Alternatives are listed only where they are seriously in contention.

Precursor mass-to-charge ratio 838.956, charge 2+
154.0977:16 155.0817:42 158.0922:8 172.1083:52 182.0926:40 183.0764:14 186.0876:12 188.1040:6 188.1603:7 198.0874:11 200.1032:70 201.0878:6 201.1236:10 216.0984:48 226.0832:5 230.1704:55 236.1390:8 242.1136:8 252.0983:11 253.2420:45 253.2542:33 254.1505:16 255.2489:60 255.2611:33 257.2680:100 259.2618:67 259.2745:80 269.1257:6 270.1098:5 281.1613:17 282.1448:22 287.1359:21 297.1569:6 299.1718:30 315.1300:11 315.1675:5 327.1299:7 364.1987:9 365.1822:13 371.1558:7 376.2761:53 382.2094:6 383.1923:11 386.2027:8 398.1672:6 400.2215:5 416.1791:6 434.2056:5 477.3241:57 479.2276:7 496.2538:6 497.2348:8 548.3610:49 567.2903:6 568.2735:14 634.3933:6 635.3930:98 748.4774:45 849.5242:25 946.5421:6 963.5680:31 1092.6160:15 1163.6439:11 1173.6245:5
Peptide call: QAVTNAENTLSATK(tmt), 0.99
Mods: a TMT 6/10/11-plex tag on K14
Formula: C67[13C]4H122N19[15N]O26
Matched intensity: 60%
Bond coverage: 12 of 13
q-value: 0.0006
Order not fixed by the main ion series: Q1-A2
Peak identities:
635.3930,y4
200.1032,b2
477.3241,y2
230.1704,cleaved tag
376.2761,y1
172.1083,a2
548.3610,y3
216.0984,int(TN)
748.4774,y5
182.0926,b2-H2O
963.5680,y7
299.1718,b3
849.5242,y6
282.1448,b3-NH3
287.1359,int(TNA)
281.1613,b3-H2O
1092.6160,y8
568.2735,b6-NH3
183.0764,b2-NH3
186.0876,int(NA)
198.0874,int(TN-H2O)
1163.6439,y9
315.1300,int(NAE)
383.1923,b4-NH3
201.1236,int(VT)
497.2348,b5-NH3
158.0922,int(NA-CO)
386.2027,int(AVTN)
297.1569,int(VTN-H2O)
496.2538,b5-H2O
382.2094,b4-H2O
416.1791,int(TNAE)
188.1040,int(TN-CO)
567.2903,b6-H2O
946.5421,y7-NH3
201.0878,int(AE)
269.1257,int(TNA-H2O)
400.2215,b4
315.1675,int(VTN)

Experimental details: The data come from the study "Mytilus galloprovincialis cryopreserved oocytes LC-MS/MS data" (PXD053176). The material is from Mytilus galloprovincialis. Sample conditions: material: oocytes; multiplexed conditions: seawater control, DMSO 1.5 M, ethylene glycol 1.5 M, each cryoprotectant with flash freezing or monitored slow freezing; fraction: 2. Enzyme: trypsin. MS used: LTQ Orbitrap Elite.